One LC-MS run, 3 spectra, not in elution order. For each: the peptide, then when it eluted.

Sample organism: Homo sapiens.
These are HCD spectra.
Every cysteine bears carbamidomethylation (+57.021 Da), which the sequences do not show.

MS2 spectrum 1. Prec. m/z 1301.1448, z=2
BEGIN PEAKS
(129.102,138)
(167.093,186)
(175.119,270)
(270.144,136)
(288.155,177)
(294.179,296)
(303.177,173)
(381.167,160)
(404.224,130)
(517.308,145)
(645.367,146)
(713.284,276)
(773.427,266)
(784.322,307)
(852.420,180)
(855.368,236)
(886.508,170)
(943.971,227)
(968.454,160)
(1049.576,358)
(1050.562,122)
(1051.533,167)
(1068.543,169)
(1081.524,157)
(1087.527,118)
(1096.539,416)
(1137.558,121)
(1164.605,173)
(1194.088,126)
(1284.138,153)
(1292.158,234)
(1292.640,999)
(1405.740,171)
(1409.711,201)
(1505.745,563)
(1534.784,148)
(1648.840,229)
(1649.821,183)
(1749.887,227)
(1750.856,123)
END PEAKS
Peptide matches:
#1 VDITATNHTNEIQDYLQQLTGAR | 99%
Fragment annotation: 175.119 y1 | 303.177 y3 | 404.224 y4 | 517.308 y5 | 645.367 y6 | 773.427 y7 | 852.420 b8 | 886.508 y8 | 943.971 y16++ | 1049.576 y9 | 1137.558 y20++ | 1164.605 y10 | 1194.088 y21++ | 1405.740 y12 | 1534.784 y13 | 1648.840 y14 | 1749.887 y15
RT (min): 43.0

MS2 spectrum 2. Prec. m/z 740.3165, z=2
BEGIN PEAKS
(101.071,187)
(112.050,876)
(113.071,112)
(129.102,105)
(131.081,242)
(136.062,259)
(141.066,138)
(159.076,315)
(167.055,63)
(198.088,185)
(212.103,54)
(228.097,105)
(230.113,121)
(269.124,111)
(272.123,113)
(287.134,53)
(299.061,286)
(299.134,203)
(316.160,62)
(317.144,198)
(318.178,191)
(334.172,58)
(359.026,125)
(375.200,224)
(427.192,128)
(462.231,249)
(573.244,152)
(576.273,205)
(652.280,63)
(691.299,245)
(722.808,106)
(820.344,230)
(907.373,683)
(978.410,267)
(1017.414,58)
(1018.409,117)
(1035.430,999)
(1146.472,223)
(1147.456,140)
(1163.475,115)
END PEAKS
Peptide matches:
#1 ASGTQGASEDNSGGGGK | 99%
Fragment annotation: 101.071 imm(Q) | 129.102 y1-H2O | 131.081 a2 | 141.066 b2-H2O | 159.076 b2 | 198.088 b3-H2O | 212.103 int(TQ-H2O) | 230.113 int(TQ) | 269.124 int(GTQ-H2O) | 287.134 int(GTQ) | 299.134 b4-H2O | 317.144 b4 | 318.178 y4 | 375.200 y5 | 427.192 b5-H2O | 462.231 y6 | 573.244 y13-H2O++ | 576.273 y7 | 652.280 y15-H2O++ | 691.299 y8 | 820.344 y9 | 907.373 y10 | 978.410 y11 | 1017.414 y12-H2O | 1018.409 b11 | 1035.430 y12 | 1146.472 y13-NH3 | 1163.475 y13
RT (min): 9.3

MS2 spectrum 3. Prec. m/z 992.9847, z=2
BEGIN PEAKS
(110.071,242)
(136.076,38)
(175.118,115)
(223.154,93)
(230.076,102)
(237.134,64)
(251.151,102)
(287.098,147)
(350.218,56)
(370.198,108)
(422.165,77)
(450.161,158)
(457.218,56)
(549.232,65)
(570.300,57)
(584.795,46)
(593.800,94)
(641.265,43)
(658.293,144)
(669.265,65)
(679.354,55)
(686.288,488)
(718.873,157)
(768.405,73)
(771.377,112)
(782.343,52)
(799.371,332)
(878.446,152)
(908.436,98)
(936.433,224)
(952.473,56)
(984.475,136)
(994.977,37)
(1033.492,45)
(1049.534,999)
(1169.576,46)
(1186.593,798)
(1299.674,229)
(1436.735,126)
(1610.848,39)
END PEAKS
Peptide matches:
#1 NDGYVHIHPSSVNYQVR | 99%
Fragment annotation: 110.071 imm(H) | 136.076 imm(Y) | 175.118 y1 | 223.154 int(HI-CO) | 230.076 b2 | 237.134 int(VH) | 251.151 int(HI) | 287.098 b3 | 350.218 int(VHI) | 422.165 a4 | 450.161 b4 | 457.218 int(GYVH) | 549.232 b5 | 584.795 y10-H2O++ | 593.800 y10++ | 658.293 a6 | 669.265 b6-NH3 | 679.354 y5 | 686.288 b6 | 718.873 y12++ | 768.405 y13++ | 771.377 a7 | 782.343 b7-NH3 | 799.371 b7 | 878.446 y15++ | 908.436 a8 | 936.433 b8 | 952.473 y8 | 984.475 precursor-NH3++ | 1033.492 b9 | 1049.534 y9 | 1169.576 y10-NH3 | 1186.593 y10 | 1299.674 y11 | 1436.735 y12
RT (min): 28.2